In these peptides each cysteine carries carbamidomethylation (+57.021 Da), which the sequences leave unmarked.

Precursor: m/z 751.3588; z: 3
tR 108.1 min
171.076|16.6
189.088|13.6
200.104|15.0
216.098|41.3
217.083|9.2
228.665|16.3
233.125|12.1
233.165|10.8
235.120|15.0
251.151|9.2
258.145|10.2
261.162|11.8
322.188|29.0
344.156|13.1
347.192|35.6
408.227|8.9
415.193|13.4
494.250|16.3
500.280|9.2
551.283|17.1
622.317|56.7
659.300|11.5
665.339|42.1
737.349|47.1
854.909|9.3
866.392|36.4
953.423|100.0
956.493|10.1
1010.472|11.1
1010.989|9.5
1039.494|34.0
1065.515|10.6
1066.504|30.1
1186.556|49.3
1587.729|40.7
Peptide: SGAQAIHPGYGFLSEN[+0.9840]AGFAEK (prob. 0.99)
PTMs: deamidation on N16
Calculated mass: 2251.0546 Da
Precursor error: +0.0 ppm
Intensity explained: 84%
Bonds covered: 12 of 21
Measured neutral mass: 2251.055 Da
Order not shown by the fragments: S1-A3, I6-H7, P8-G11, G18-F19, A20-K22
Identified fragments: 347.192 [y3], 551.283 [y5], 622.317 [y6], 737.349 [y7], 866.392 [y8], 953.423 [y9], 1066.504 [y10], 1587.729 [y15], 216.098 [b3], 344.156 [b4], 415.193 [b5], 665.339 [b7], 1039.494 [b11], 1186.556 [b12], 258.145 [y2-18], 1010.472 [y19-17^2+], 189.088 [int SE-28], 200.104 [int AQ], 217.083 [int SE], 233.165 [int FL-28], 235.120 [int HP], 251.151 [int IH], 261.162 [int FL], 322.188 [int AIH]

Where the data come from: organism=Caenorhabditis elegans. Sample conditions: material: whole animals, neuronal proteins labelled by TurboID; genotype: pkc-1(nj3) loss of function; pan-neuronal TurboID; time: young adult; extract: streptavidin-enriched proteins, total peptides. Cleaved with trypsin. Measured on Q Exactive HF (HCD).